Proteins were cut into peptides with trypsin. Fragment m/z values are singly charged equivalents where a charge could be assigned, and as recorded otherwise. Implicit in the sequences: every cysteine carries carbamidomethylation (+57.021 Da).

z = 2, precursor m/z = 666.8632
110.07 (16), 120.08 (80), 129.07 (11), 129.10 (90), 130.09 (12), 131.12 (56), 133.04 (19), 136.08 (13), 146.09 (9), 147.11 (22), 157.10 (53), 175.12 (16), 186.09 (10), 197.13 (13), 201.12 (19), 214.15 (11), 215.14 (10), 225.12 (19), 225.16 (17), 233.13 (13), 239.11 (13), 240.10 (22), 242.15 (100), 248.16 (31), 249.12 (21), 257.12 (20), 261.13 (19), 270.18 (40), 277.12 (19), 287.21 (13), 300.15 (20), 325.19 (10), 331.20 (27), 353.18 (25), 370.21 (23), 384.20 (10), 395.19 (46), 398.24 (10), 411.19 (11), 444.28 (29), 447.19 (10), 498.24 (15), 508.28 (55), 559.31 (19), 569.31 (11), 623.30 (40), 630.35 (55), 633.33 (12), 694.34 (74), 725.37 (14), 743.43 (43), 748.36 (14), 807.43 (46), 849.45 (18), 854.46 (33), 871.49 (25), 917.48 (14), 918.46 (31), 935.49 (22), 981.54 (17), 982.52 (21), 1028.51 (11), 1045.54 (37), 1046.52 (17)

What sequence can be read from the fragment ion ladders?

Neutral mass 1331.712 Da (precursor m/z 666.8632, 2+).

Stepping through the y ions from the C-terminus, beginning from water plus a proton (19.018):
y1 147.11: +128.09 = K
y2 248.16: +101.05 = T
y3 395.19: +147.03 = M(+15.99)
y4 508.28: +113.09 = L/I
y5 623.30: +115.02 = D
y6 694.34: +71.04 = A
y7 807.43: +113.09 = L/I
y8 935.49: +128.06 = Q
Remaining mass between the last y ion and MH+: 397.23 = residues not identified by this step

Reading from the N-terminal end, the b series starts at a proton (1.007):
b(n) 157.10: +156.09 = a gap (could be R, or G + V, in either order)
b(n) 270.18: +113.08 = L/I
b(n) 398.24: +128.06 = Q

These singly charged ions give only part of the sequence: <gap 156.09>LQQLADLM[Oxidation]TK. Leu and Ile weigh the same, so both are written L.

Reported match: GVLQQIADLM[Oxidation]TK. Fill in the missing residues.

The gap of 156.09 is GV, calculated 156.090.
Its calculated mass is 1331.712 Da, and the precursor gives 1331.712.

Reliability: high, 99%
Interpreted peaks:
129.10,a2+
130.09,y1-NH3+
147.11,y1+
157.10,b2+
248.16,y2+
270.18,b3+
300.15,int(IAD)
331.20,y3-CH4SO+
370.21,int(LQQ)
395.19,y3+
398.24,b4+
444.28,y4-CH4SO+
447.19,int(ADLM[Oxidation])
508.28,y4+
559.31,y5-CH4SO+
623.30,y5+
630.35,y6-CH4SO+
694.34,y6+
743.43,y7-CH4SO+
807.43,y7+
871.49,y8-CH4SO+
917.48,y8-H2O+
918.46,y8-NH3+
935.49,y8+
1045.54,y9-H2O+
1046.52,y9-NH3+